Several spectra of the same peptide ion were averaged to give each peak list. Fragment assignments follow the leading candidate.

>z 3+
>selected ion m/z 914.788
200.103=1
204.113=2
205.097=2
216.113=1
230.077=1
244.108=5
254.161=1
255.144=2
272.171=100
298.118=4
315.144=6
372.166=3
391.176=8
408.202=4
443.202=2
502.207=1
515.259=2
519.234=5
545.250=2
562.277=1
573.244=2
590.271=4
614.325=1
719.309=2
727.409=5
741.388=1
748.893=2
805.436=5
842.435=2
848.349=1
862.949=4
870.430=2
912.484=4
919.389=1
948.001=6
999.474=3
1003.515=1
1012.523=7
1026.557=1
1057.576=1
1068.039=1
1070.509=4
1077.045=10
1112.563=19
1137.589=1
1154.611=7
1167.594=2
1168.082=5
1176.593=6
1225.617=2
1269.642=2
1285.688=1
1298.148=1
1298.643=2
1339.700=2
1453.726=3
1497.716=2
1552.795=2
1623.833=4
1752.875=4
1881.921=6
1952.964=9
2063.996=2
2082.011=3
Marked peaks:
* 272.17 = y2 +PR
* 515.26 = y5 +GAD
* 614.33 = y6 +V
* 727.41 = y7 +L
* 842.44 = y8 +D
* 1026.56 = y10 +IA
* 1154.61 = y11 +Q
* 1269.64 = y12 +N(deam)
* 748.89 = y14++ +AR
* 805.44 = y15++ +I
* 862.95 = y16++ +D
* 912.48 = y17++ +V
* 948.00 = y18++ +A
* 1012.52 = y19++ +E
* 1077.05 = y20++ +E
* 1112.56 = y21++ +A
* 1176.59 = y22++ +Q
* 1298.15 = y24++ +GW
* 205.10 = b2 +FG
* 391.18 = b3 +W
* 519.23 = b4 +Q
* 590.27 = b5 +A
* 719.31 = b6 +E
* 848.35 = b7 +E
* 919.39 = b8 +A
* 254.16 = y2-H2O
* 255.14 = y2-NH3
* 1137.59 = y11-NH3
* 1003.52 = y19-H2O++
* 1068.04 = y20-H2O++
* 1167.59 = y22-H2O++
* 1168.08 = y22-NH3++
* 502.21 = b4-NH3
* 573.24 = b5-NH3
* 999.47 = b18-H2O++
* 562.28 = a5
* 200.10 = internal-QA
* 216.11 = internal-GW-CO
* 244.11 = internal-GW
* 315.14 = internal-WQ
* 372.17 = internal-GWQ
* 443.20 = internal-GWQA
* 1298.64 = y24++ M+1
Plausible peptides:
#1 FGWQAEEAVDIARN(deam)QIADLVGADPR [near certain]
Modified residues: deamidation on N14
Theoretical neutral mass: 2741.3409 Da
Explained intensity: 80%
Organism: Escherichia coli
Order not shown by the fragments: A12-R13, I16-A17, G21-D23, P24-R25

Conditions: The biological material was derived from Escherichia coli. Fragmented using HCD.